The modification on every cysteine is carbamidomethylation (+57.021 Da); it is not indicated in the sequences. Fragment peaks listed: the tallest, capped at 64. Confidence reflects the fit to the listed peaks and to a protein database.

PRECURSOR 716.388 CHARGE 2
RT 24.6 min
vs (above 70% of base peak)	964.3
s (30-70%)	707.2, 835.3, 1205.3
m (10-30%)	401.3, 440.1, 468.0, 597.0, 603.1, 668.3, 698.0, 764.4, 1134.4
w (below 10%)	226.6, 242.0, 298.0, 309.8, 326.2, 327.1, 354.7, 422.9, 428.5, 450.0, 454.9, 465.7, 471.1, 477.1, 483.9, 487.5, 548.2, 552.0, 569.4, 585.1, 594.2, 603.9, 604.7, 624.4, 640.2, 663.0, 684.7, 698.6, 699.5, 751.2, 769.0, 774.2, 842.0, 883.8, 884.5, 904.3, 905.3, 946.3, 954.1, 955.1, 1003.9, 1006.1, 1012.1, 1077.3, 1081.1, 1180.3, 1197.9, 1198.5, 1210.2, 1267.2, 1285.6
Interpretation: ILAGIEATDAGSVSK - 99%
Intensity explained: 71% | Bond coverage: 11 of 14 | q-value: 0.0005 | Protein's organism: Trichococcus patagoniensis | Observed mass: 1430.761 Da
Interpreted peaks: 477.1 is y5 | 548.2 is y6 | 663.0 is y7 | 764.4 is y8 | 835.3 is y9 | 964.3 is y10 | 1077.3 is y11 | 1134.4 is y12 | 1205.3 is y13 | 603.1 is y13^2+ | 298.0 is b3 | 468.0 is b5 | 597.0 is b6 | 668.3 is b7 | 1198.5 is b13 | 1285.6 is b14 | 946.3 is y10-18 | 594.2 is y13-18^2+ | 450.0 is b5-18 | 751.2 is b8-18 | 1180.3 is b13-18 | 327.1 is a4 | 440.1 is a5 | 707.2 is prec-18^2+

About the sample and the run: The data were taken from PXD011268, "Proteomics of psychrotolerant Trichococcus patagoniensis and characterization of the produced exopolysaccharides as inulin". The sample was sourced from Trichococcus patagoniensis. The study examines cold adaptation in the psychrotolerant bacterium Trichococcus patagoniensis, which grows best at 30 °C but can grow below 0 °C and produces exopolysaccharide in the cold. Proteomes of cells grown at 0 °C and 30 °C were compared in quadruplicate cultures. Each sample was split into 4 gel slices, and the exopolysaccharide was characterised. Cells lysed by French press; 40 µg protein run briefly on SDS gel, Coomassie stained, reduced and carbamidomethylated, cut into 4 slices, in-gel trypsin digestion; nanoLC–LTQ-Orbitrap XL MS/MS. Conditions of this sample: strain: DSM 18806T; material: cells; treatment: growth at 30 °C; extract: French press lysate, in-gel tryptic digest; fraction: gel slice a. Proteolysis: trypsin. Note that fragmentation was by CID. Fragment tolerance: 0.5 m/z.